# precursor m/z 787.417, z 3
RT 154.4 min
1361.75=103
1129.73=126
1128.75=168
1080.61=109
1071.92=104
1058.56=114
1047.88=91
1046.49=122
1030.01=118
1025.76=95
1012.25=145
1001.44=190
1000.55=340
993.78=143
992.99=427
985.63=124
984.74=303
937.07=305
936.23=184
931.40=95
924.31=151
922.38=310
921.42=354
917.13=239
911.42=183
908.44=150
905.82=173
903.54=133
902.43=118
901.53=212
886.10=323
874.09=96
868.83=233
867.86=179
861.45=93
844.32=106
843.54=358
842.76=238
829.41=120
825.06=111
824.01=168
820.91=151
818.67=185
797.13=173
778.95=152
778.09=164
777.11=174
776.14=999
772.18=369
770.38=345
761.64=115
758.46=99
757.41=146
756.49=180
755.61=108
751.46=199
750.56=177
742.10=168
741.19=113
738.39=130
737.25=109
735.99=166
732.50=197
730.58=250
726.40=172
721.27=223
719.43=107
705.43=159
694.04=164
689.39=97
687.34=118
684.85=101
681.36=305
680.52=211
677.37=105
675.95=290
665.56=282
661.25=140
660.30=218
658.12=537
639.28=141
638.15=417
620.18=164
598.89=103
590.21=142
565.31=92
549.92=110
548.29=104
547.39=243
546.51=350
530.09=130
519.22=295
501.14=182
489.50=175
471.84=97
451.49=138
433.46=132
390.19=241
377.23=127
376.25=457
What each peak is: 658.12 b9++ | 772.18 b11++ | 921.42 b14++ | 770.38 b5-H2O+ | 1000.55 b7+ | 886.10 b13++ | 519.22 y4+ | 730.58 y12++ | 390.19 y3+ | 660.30 b4+ | 901.53 b6+ | 1001.44 b7+ iso1 | 1128.75 b8+ | 908.44 y15++ | 590.21 y5+ | 1129.73 b8+ iso1 | 1046.49 y9+ | 829.41 b12++ | 902.43 b6+ iso1 | 931.40 y8+
Ranking:
#1 (tmt)-TLTDQLVQWDLDLAESQR [0.90]
Monoisotopic mass: 2359.2222 Da | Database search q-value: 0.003 | Protein match: E3 ubiquitin-protein ligase HECTD1 (PAPYR_7289, A0ABQ8UFU3) | Termini: one end was not made by the enzyme | Residues whose order the peaks leave open: T1-T3, Q5-L6, S16-R18

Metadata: Organism of origin: Paratrimastix pyriformis. Differential centrifugation fractions (9 pellets plus cytosol); SP3 trypsin digestion; TMT10plex labelling; pooled and high-pH reversed-phase fractionated into 8 fractions; nanoLC on 50 cm EASY-Spray column, Orbitrap Fusion SPS-MS3. Sample conditions: material: cells; tmt channels: differential centrifugation subcellular fractions (LOPIT). Proteins were subjected to digestion with trypsin. The spectra come from Orbitrap Fusion, and fragmentation was by CID. Low-resolution MS/MS; allow 0.5 m/z on fragment masses.